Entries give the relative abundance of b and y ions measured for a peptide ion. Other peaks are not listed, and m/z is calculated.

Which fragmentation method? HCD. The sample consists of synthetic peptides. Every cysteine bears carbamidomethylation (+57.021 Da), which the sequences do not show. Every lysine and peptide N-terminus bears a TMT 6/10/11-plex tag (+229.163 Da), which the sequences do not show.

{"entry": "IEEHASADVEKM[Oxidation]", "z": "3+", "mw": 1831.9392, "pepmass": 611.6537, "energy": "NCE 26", "peaks": [
  {"mz": 166.053, "intensity": 6, "ion": "y1"},
  {"mz": 369.703, "intensity": 51, "ion": "b4²⁺"},
  {"mz": 376.215, "intensity": 1, "ion": "y4²⁺"},
  {"mz": 405.221, "intensity": 36, "ion": "b5²⁺"},
  {"mz": 448.737, "intensity": 35, "ion": "b6²⁺"},
  {"mz": 469.247, "intensity": 2, "ion": "y6²⁺"},
  {"mz": 472.297, "intensity": 6, "ion": "b2"},
  {"mz": 484.256, "intensity": 17, "ion": "b7²⁺"},
  {"mz": 523.311, "intensity": 22, "ion": "y2"},
  {"mz": 541.769, "intensity": 100, "ion": "b8²⁺"},
  {"mz": 548.281, "intensity": 5, "ion": "y8²⁺"},
  {"mz": 591.304, "intensity": 39, "ion": "b9²⁺"},
  {"mz": 601.339, "intensity": 18, "ion": "b3"},
  {"mz": 616.811, "intensity": 2, "ion": "y9²⁺"},
  {"mz": 652.354, "intensity": 39, "ion": "y3"},
  {"mz": 655.825, "intensity": 29, "ion": "b10²⁺"},
  {"mz": 681.332, "intensity": 3, "ion": "y10²⁺"},
  {"mz": 738.398, "intensity": 15, "ion": "b4"},
  {"mz": 751.422, "intensity": 22, "ion": "y4"},
  {"mz": 809.435, "intensity": 5, "ion": "b5"},
  {"mz": 834.454, "intensity": 4, "ion": "b11²⁺"},
  {"mz": 866.449, "intensity": 26, "ion": "y5"},
  {"mz": 937.486, "intensity": 20, "ion": "y6"},
  {"mz": 967.505, "intensity": 2, "ion": "b7"},
  {"mz": 1024.518, "intensity": 25, "ion": "y7"},
  {"mz": 1082.532, "intensity": 3, "ion": "b8"},
  {"mz": 1095.555, "intensity": 9, "ion": "y8"}
]}

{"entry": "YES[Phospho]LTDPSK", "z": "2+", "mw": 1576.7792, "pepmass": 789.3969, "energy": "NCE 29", "peaks": [
  {"mz": 376.276, "intensity": 10, "ion": "y1"},
  {"mz": 393.234, "intensity": 7, "ion": "b1"},
  {"mz": 463.308, "intensity": 2, "ion": "y2"},
  {"mz": 522.276, "intensity": 11, "ion": "b2"},
  {"mz": 560.361, "intensity": 100, "ion": "y3"},
  {"mz": 675.387, "intensity": 5, "ion": "y4"},
  {"mz": 776.435, "intensity": 5, "ion": "y5"},
  {"mz": 889.519, "intensity": 5, "ion": "y6"},
  {"mz": 1018.433, "intensity": 16, "ion": "b6"},
  {"mz": 1056.518, "intensity": 1, "ion": "y7"}
]}

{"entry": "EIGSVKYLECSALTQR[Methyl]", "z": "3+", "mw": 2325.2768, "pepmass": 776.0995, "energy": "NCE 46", "peaks": [
  {"mz": 189.135, "intensity": 76, "ion": "y1"},
  {"mz": 317.193, "intensity": 8, "ion": "y2"},
  {"mz": 359.213, "intensity": 100, "ion": "b1"},
  {"mz": 418.241, "intensity": 7, "ion": "y3"},
  {"mz": 472.297, "intensity": 21, "ion": "b2"},
  {"mz": 529.318, "intensity": 23, "ion": "b3"},
  {"mz": 531.325, "intensity": 4, "ion": "y4"},
  {"mz": 536.842, "intensity": 39, "ion": "b6²⁺"},
  {"mz": 602.362, "intensity": 6, "ion": "y5"},
  {"mz": 616.350, "intensity": 40, "ion": "b4"},
  {"mz": 618.374, "intensity": 21, "ion": "b7²⁺"},
  {"mz": 674.916, "intensity": 11, "ion": "b8²⁺"},
  {"mz": 689.394, "intensity": 8, "ion": "y6"},
  {"mz": 715.419, "intensity": 16, "ion": "b5"},
  {"mz": 739.437, "intensity": 13, "ion": "b9²⁺"},
  {"mz": 819.452, "intensity": 7, "ion": "b10²⁺"},
  {"mz": 849.425, "intensity": 13, "ion": "y7"},
  {"mz": 862.968, "intensity": 5, "ion": "b11²⁺"},
  {"mz": 898.487, "intensity": 4, "ion": "b12²⁺"},
  {"mz": 978.467, "intensity": 4, "ion": "y8"},
  {"mz": 1091.551, "intensity": 5, "ion": "y9"},
  {"mz": 1254.615, "intensity": 7, "ion": "y10"}
]}

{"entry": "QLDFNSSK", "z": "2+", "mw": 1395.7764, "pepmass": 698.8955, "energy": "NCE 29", "peaks": [
  {"mz": 358.229, "intensity": 46, "ion": "b1"},
  {"mz": 376.276, "intensity": 23, "ion": "y1"},
  {"mz": 463.308, "intensity": 6, "ion": "y2"},
  {"mz": 471.313, "intensity": 27, "ion": "b2"},
  {"mz": 550.340, "intensity": 9, "ion": "y3"},
  {"mz": 586.340, "intensity": 100, "ion": "b3"},
  {"mz": 664.383, "intensity": 17, "ion": "y4"},
  {"mz": 733.408, "intensity": 8, "ion": "b4"},
  {"mz": 811.451, "intensity": 89, "ion": "y5"},
  {"mz": 847.451, "intensity": 6, "ion": "b5"},
  {"mz": 926.478, "intensity": 38, "ion": "y6"},
  {"mz": 934.483, "intensity": 8, "ion": "b6"},
  {"mz": 1039.562, "intensity": 49, "ion": "y7"}
]}